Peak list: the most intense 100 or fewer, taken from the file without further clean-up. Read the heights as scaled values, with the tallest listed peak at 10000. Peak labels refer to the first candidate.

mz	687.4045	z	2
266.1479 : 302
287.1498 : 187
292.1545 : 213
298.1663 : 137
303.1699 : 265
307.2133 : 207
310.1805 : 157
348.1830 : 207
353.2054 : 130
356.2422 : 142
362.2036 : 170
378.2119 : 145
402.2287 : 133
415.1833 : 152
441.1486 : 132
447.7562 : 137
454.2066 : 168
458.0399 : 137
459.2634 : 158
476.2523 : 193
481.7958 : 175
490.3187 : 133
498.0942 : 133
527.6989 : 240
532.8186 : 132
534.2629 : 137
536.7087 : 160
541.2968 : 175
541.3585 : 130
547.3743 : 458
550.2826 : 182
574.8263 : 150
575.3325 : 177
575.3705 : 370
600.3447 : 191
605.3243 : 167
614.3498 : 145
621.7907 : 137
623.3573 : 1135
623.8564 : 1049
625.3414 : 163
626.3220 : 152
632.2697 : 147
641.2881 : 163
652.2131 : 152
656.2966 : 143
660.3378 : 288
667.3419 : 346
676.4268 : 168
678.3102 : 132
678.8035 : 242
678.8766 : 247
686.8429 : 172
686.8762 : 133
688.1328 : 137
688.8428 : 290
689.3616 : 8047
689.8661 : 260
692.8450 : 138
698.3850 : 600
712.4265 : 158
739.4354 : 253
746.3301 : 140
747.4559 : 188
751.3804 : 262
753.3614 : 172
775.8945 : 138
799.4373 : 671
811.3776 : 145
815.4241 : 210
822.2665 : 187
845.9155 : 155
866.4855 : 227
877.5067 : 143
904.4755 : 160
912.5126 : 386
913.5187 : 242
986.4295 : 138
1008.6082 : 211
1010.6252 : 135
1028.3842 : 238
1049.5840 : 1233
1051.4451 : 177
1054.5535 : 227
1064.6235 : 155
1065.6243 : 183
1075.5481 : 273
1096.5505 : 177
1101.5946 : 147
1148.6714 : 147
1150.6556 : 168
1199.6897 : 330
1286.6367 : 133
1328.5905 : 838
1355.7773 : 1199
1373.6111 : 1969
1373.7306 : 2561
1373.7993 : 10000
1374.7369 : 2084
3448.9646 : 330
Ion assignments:
mz,ion
310.1805,y2 +YK
698.3850,y6
799.4373,y7 +T
912.5126,y8 +L
1049.5840,y9 +H
1148.6714,y10 +V
574.8263,y10++
623.3573,y11++ +P
575.3705,b5
676.4268,b6 +T
747.4559,b7 +A
447.7562,b8++ +F
1064.6235,b10 +IG
532.8186,b10++
614.3498,b11++ +Y
307.2133,b3-H2O
877.5067,b8-NH3
547.3743,a5
678.8766,prec-NH3++
1373.7993,prec
575.3325,y10++ iso1
623.8564,y11++ iso1
913.5187,y8 iso1
1065.6243,b10 iso1
Sequence: KPVHLTAFIGYK
Confidence in the match: tentative, 45%
Other possibilities: KPVHLTAFLGYK [tentative, 45%]

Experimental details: Biological source: Adineta vaga. The sample: material: whole animal soluble protein extract. Protein digestion was performed with trypsin. The mass spectrometer used for acquisition was timsTOF Pro.